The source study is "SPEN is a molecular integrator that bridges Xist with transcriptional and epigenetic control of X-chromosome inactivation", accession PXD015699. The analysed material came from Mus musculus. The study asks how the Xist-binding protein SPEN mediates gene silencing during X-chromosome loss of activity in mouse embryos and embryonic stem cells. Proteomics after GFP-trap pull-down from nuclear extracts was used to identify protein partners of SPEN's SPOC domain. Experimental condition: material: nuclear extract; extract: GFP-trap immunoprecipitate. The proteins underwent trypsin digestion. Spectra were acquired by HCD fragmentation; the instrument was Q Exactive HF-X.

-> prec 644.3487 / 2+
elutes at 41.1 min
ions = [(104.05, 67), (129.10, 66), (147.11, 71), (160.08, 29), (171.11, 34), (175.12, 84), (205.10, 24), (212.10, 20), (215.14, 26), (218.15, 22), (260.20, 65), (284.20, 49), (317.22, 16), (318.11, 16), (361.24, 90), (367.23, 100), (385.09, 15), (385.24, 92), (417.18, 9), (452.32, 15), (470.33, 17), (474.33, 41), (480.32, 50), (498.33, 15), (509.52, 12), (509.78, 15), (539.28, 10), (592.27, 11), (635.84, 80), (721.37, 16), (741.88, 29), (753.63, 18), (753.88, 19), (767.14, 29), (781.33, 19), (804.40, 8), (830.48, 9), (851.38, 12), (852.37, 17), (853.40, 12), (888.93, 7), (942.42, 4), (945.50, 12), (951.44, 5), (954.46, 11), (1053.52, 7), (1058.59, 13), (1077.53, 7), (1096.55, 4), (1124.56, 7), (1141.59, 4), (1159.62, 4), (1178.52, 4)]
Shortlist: {"QTLDELRDVAK": 0.99}
Mods: none | Chemical formula: C54H94N16O20 | Error: -0.1 ppm | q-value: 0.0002 | Species: Mus musculus | Measured neutral mass: 1286.683 Da
Ion assignments: 635.84 [precursor-NH3²⁺]; 147.11 [y1]; 129.10 [y1-H2O]; 218.15 [y2]; 212.10 [b2-H2O]; 317.22 [y3]; 1058.59 [y9]; 945.50 [y8]; 954.46 [b8-NH3]; 830.48 [y7]; 1124.56 [b10-NH3]; 1053.52 [b9-NH3]; 1159.62 [y10]; 1141.59 [b10]